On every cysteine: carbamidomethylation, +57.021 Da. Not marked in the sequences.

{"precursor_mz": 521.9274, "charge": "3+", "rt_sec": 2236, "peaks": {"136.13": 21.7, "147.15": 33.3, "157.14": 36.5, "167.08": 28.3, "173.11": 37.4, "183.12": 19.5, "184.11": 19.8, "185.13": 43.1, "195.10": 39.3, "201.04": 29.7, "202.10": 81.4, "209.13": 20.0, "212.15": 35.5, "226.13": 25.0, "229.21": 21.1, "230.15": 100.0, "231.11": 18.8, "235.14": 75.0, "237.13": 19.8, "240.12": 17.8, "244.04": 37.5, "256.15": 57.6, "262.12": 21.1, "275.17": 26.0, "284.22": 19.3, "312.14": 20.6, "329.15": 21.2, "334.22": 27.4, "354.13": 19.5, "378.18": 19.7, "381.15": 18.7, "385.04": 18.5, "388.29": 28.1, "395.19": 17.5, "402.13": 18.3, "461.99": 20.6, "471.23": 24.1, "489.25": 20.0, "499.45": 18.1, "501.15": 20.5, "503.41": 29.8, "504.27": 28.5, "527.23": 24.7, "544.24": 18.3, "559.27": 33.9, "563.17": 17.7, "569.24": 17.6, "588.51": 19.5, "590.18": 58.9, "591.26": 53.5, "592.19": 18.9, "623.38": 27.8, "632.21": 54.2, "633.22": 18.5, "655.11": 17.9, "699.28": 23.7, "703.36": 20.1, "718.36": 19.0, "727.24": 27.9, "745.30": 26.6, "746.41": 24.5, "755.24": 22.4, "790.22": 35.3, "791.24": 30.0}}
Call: SNVEQNM[Oxidation]IEDLKK
Match confidence: almost certain, 99%
Competing matches: none close
PTMs: oxidation on M7
Molecular formula: C64H110N18O25S
Theoretical neutral mass: 1562.7610 Da
Mass error: -0.4 ppm
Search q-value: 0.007
Protein: Tryptophan-rich protein (PBANKA_0623300, A0A509AJW4)
Residues: 205-217
Observed mass: 1562.760 Da
Order taken from the database: S1-N2, V3-E9
Fragment ions: y(1) = 147.15, y(2) = 275.17, y(3) = 388.29, y(4) = 503.41, b(2) = 202.10, b(2)-H2O = 184.11, y(10)^2 or y(5) = 632.21

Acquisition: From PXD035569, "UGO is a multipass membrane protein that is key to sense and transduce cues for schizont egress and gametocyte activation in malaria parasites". Material from Plasmodium berghei ANKA was analysed. Conditions of this sample: strain: ANKA; material: purified gametocytes; extract: co-immunoprecipitation, on-bead trypsin digest. Digestion enzyme: trypsin. The mass spectrometer was Orbitrap Fusion Lumos. The fragment scans are low resolution (about ±0.5 m/z).